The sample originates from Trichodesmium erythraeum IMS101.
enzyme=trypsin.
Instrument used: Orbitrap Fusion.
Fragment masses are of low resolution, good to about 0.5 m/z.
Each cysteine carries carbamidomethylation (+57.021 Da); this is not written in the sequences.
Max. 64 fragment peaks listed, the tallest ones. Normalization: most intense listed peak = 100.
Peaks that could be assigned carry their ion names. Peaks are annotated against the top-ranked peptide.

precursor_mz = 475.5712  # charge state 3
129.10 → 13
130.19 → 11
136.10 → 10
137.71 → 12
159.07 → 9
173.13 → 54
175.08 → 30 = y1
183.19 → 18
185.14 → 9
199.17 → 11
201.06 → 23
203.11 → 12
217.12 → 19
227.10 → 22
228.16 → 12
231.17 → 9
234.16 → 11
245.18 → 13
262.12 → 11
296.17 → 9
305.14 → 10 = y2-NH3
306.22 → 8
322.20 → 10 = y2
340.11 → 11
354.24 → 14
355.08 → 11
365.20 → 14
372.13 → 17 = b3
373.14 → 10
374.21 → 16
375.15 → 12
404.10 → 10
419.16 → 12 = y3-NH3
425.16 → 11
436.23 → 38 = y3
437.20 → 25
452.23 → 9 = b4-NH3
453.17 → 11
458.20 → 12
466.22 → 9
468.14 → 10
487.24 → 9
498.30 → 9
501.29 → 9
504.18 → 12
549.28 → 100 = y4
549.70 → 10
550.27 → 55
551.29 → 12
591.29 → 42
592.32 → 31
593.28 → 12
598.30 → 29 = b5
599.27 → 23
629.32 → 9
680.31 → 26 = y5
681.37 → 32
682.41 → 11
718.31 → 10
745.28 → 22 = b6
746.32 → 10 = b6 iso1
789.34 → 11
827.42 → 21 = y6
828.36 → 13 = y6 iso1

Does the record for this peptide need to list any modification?
The answer is no.

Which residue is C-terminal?
R = arginine.

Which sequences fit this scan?
1. KNEPEFMLNFR (0.99)